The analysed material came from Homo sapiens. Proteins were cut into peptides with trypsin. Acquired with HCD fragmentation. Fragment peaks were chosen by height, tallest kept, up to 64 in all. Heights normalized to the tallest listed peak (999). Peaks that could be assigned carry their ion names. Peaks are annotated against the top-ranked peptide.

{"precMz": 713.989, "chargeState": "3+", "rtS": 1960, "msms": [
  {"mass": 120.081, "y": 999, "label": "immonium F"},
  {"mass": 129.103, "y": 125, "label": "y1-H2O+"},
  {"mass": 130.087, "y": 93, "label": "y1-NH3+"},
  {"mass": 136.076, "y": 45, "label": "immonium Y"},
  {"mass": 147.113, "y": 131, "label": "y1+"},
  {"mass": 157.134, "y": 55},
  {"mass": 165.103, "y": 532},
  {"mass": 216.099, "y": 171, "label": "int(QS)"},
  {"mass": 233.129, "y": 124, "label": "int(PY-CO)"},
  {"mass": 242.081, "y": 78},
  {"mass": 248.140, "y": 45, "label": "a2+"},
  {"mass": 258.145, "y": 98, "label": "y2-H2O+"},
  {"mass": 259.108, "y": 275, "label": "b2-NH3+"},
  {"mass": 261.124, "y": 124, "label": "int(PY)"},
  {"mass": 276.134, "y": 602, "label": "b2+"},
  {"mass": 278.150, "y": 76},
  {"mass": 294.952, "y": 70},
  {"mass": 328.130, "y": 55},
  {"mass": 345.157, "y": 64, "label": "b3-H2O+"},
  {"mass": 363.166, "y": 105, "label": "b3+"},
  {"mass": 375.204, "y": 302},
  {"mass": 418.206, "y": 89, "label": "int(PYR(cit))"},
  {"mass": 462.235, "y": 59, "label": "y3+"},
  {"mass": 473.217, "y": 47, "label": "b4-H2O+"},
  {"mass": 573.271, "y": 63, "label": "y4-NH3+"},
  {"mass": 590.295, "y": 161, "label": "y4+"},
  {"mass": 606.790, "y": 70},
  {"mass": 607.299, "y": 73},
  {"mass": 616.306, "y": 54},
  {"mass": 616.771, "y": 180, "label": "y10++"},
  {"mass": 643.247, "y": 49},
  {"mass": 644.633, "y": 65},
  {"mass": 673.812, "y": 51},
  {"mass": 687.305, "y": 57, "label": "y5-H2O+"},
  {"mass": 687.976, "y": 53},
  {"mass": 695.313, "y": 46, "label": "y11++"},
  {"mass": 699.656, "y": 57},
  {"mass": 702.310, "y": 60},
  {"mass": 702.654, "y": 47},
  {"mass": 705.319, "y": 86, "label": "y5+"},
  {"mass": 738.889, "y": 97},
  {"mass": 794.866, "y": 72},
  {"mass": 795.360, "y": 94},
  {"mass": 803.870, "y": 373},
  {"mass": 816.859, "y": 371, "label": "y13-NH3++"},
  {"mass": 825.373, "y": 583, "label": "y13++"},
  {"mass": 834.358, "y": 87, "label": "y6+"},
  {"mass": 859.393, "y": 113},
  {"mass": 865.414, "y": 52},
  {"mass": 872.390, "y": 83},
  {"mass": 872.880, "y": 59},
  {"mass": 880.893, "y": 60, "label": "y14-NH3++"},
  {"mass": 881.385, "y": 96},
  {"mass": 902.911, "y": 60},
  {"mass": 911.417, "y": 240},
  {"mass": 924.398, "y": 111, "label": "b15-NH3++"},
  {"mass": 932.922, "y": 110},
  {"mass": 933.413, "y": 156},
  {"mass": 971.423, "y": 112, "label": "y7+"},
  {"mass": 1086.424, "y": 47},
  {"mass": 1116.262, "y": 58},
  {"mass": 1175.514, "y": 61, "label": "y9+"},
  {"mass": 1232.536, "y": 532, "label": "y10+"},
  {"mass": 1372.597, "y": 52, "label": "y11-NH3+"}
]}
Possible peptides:
1. FQSQPYR(cit)GGFHEDQWEK (0.99)
Mods: citrullination on R7 | Explained intensity: 62% | Protein match: Tetratricopeptide repeat protein 4 (TTC4, O95801) | Organism: Homo sapiens | Measured neutral mass: 2138.945 Da | Order not shown by the fragments: F1-Q2, P5-Y6, G9-F10, W15-E16